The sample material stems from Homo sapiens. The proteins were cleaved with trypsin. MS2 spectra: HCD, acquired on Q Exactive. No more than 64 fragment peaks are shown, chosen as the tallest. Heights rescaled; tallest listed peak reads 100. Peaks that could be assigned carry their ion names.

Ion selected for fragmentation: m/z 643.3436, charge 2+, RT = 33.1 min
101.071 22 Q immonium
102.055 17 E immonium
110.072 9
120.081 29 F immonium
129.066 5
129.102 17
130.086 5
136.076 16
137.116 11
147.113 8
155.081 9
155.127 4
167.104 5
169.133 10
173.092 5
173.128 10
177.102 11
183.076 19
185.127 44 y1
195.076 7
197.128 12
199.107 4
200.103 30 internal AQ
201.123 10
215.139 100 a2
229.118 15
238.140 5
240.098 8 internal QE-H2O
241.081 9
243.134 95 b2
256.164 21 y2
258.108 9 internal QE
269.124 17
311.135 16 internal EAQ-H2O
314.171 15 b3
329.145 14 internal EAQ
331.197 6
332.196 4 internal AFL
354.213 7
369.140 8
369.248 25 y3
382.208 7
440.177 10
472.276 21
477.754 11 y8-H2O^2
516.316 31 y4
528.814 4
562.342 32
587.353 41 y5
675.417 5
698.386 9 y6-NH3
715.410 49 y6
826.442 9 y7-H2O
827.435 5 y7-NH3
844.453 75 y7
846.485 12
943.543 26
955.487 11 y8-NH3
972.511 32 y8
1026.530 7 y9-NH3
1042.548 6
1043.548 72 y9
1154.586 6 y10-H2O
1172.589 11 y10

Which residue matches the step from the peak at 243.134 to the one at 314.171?
Measured gap 71.037 versus residue mass 71.037: a match to alanine (A).

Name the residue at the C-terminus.
The residue is arginine (R).

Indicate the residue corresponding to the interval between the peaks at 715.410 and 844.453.
Delta = 129.043; match: glutamate (E) (residue mass 129.043).

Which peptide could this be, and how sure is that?
LEAQEQAFLAR[Label:13C(6)15N(4)] (0.99)

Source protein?
G patch domain-containing protein 4 (GPATCH4, Q5T3I0), residues 174 to 184.

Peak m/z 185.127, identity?
The peak at m/z 185.127 belongs to y1, i.e. the last residue (R), charge 1+.

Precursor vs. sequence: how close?
We calculate m/z 643.3424, so the error is +1.9 ppm.

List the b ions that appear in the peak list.
b2 and b3.